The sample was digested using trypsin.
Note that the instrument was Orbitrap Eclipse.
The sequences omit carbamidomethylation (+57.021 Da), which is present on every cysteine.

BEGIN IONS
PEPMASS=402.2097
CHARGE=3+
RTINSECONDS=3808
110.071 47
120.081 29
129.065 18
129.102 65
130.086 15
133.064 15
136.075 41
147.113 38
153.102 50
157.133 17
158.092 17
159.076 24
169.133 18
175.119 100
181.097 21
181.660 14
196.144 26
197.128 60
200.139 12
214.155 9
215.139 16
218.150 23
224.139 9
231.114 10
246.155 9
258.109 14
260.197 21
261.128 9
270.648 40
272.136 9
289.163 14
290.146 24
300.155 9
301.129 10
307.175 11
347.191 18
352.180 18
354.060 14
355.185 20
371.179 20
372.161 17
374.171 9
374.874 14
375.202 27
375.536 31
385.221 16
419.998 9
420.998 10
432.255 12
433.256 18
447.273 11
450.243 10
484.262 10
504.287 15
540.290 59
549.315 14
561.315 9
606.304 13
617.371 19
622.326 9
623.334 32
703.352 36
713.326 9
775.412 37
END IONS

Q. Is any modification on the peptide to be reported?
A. Yes. Modification(s): oxidation on M3.

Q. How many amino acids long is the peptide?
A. Length: 9 residues.

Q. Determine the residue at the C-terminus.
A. R, arginine.

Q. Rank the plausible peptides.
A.
1) QIM[Oxidation]LYHLDR: 0.99

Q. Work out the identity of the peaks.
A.
110.071 → Imm-H
136.075 → Imm-Y
158.092 → y1-NH3
175.119 → y1
214.155 → a2
224.139 → b2-H2O
270.648 → y4 2+
272.136 → y2-H2O
290.146 → y2
352.180 → y5 2+
371.179 → b3-H2O
372.161 → b3-NH3
385.221 → y3-H2O
484.262 → b4-H2O
540.290 → y4
703.352 → y5